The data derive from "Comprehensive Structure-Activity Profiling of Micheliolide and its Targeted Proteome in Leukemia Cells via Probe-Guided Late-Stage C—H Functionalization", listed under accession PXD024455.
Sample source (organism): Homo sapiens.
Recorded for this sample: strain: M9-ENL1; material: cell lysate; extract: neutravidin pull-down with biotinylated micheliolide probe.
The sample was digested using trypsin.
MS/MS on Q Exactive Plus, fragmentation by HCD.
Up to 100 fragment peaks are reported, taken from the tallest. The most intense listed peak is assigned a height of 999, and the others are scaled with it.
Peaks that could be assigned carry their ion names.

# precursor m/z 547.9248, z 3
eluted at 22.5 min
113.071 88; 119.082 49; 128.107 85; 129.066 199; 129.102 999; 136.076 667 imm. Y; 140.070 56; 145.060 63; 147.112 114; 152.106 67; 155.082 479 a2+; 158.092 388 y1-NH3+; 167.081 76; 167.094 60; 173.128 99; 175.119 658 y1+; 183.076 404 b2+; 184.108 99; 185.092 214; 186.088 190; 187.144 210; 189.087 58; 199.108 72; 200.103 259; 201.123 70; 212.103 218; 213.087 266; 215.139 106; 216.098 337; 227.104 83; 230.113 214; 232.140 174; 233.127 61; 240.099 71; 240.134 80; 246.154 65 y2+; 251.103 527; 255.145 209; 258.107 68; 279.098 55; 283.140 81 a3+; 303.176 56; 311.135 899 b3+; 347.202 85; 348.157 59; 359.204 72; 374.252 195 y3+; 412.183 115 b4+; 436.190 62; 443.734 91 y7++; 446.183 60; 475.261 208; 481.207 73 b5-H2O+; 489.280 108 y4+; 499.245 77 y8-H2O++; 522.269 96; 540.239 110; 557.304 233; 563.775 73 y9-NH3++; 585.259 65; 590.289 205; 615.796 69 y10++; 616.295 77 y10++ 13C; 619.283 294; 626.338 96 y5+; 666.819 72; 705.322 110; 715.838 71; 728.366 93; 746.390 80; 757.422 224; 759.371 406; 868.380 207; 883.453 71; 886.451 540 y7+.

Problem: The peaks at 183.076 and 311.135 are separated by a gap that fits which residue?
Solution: A residue mass of 128.059, that of glutamine (Q), matches the observed gap of 128.059.

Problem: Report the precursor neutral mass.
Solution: Mass (neutral) 1640.753 Da, computed as (m/z − 1.00728) × 3.

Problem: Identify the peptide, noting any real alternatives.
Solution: (-17.03)-QAQTSQEPYHDKAR
Confidence: secure, 99%

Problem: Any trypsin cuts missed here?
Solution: 1, C-terminal to K12.

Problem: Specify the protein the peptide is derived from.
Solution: Lymphoid enhancer-binding factor 1 (LEF1, Q9UJU2), residues 75 to 88.